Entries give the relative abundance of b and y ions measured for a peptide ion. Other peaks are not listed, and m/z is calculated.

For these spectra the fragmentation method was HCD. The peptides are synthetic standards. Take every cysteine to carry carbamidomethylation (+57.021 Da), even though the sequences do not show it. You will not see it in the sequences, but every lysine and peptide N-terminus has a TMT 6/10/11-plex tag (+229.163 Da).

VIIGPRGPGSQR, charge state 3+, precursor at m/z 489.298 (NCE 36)
BEGIN PEAKS
#1 175.119	77 = y1
#2 272.646	20 = y5++
#3 301.156	7 = y6++
#4 303.178	5 = y2
#5 329.239	53 = b1
#6 390.210	5 = y3
#7 427.733	7 = y8++
#8 433.295	33 = b6++
#9 442.323	100 = b2
#10 447.231	18 = y4
#11 456.244	12 = y9++
#12 461.805	11 = b7++
#13 510.332	3 = b8++
#14 512.786	13 = y10++
#15 538.843	35 = b9++
#16 544.284	36 = y5
#17 555.407	39 = b3
#18 569.328	35 = y11++
#19 582.359	40 = b10++
#20 601.305	73 = y6
#21 612.428	53 = b4
#22 646.388	36 = b11++
#23 709.481	1 = b5
#24 911.481	2 = y9
#25 1137.649	2 = y11
#26 1163.710	1 = b10
END PEAKS

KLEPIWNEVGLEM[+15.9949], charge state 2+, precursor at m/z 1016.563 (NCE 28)
BEGIN PEAKS
#1 166.053	22 = y1
#2 295.096	40 = y2
#3 408.180	13 = y3
#4 465.201	35 = y4
#5 564.270	19 = y5
#6 587.428	12 = b1
#7 613.389	11 = b6++
#8 670.411	19 = b7++
#9 693.312	4 = y6
#10 700.512	9 = b2
#11 734.932	87 = b8++
#12 784.466	78 = b9++
#13 807.355	5 = y7
#14 812.977	100 = b10++
#15 829.555	45 = b3
#16 869.519	50 = b11++
#17 934.040	51 = b12++
#18 993.435	5 = y8
#19 1039.692	21 = b5
#20 1203.571	3 = y10
#21 1225.771	11 = b6
#22 1339.814	7 = b7
#23 1468.856	12 = b8
#24 1567.925	12 = b9
#25 1624.946	4 = b10
#26 1738.030	4 = b11
END PEAKS

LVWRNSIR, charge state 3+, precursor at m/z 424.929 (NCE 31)
BEGIN PEAKS
#1 175.119	100 = y1
#2 288.203	10 = y2
#3 323.193	5 = y5++
#4 343.254	54 = b1
#5 375.235	25 = y3
#6 392.755	23 = b4++
#7 416.233	7 = y6++
#8 442.323	100 = b2
#9 449.777	16 = b5++
#10 465.767	21 = y7++
#11 489.278	72 = y4
#12 493.293	88 = b6++
#13 549.835	49 = b7++
END PEAKS

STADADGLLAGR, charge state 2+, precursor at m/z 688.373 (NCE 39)
BEGIN PEAKS
#1 175.119	24 = y1
#2 232.140	7 = y2
#3 303.178	8 = y3
#4 317.202	18 = b1
#5 416.262	5 = y4
#6 418.250	11 = b2
#7 489.287	7 = b3
#8 529.346	2 = y5
#9 586.367	100 = y6
#10 604.314	43 = b4
#11 675.351	6 = b5
#12 701.394	4 = y7
#13 772.431	37 = y8
#14 790.378	33 = b6
#15 847.399	30 = b7
#16 887.458	5 = y9
#17 958.495	6 = y10
#18 960.484	22 = b8
#19 1059.543	7 = y11
#20 1073.568	5 = b9
#21 1144.605	2 = b10
#22 1201.626	5 = b11
END PEAKS

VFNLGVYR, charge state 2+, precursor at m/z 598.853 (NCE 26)
BEGIN PEAKS
#1 175.119	66 = y1
#2 329.239	53 = b1
#3 338.182	7 = y2
#4 476.307	12 = b2
#5 494.272	9 = y4
#6 607.356	6 = y5
#7 703.434	18 = b4
#8 721.399	15 = y6
#9 760.456	49 = b5
#10 859.524	100 = b6
#11 868.468	87 = y7
#12 1022.587	56 = b7
END PEAKS

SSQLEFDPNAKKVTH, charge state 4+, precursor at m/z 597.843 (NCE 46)
BEGIN PEAKS
#1 129.066	3 = y2++
#2 156.077	62 = y1
#3 257.124	12 = y2
#4 317.202	20 = b1
#5 356.193	2 = y3
#6 404.234	41 = b2
#7 451.619	1 = y8+++
#8 532.293	100 = b3
#9 535.858	4 = y5++
#10 571.377	4 = y6++
#11 628.398	4 = y7++
#12 645.377	25 = b4
#13 676.924	14 = y8++
#14 713.451	3 = y4
#15 734.438	1 = y9++
#16 774.419	16 = b5
#17 1036.515	3 = b7
END PEAKS

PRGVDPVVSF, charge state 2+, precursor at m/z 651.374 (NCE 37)
BEGIN PEAKS
#1 166.086	15 = y1
#2 253.118	16 = y2
#3 352.187	1 = y3
#4 377.724	100 = b5++
#5 426.250	31 = b6++
#6 475.785	32 = b7++
#7 483.324	2 = b2
#8 525.319	10 = b8++
#9 548.308	1 = y5
#10 568.835	9 = b9++
#11 639.414	2 = b4
#12 754.441	58 = b5
#13 851.494	7 = b6
#14 950.562	23 = b7
#15 1049.630	3 = b8
END PEAKS

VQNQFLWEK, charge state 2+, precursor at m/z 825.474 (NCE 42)
BEGIN PEAKS
#1 329.239	100 = b1
#2 376.276	83 = y1
#3 457.297	52 = b2
#4 505.318	39 = y2
#5 571.340	36 = b3
#6 691.398	40 = y3
#7 699.399	53 = b4
#8 804.482	17 = y4
#9 846.467	38 = b5
#10 951.550	9 = y5
#11 959.551	18 = b6
#12 1079.609	2 = y6
#13 1145.630	3 = b7
#14 1193.652	2 = y7
#15 1274.673	2 = b8
#16 1321.710	2 = y8
END PEAKS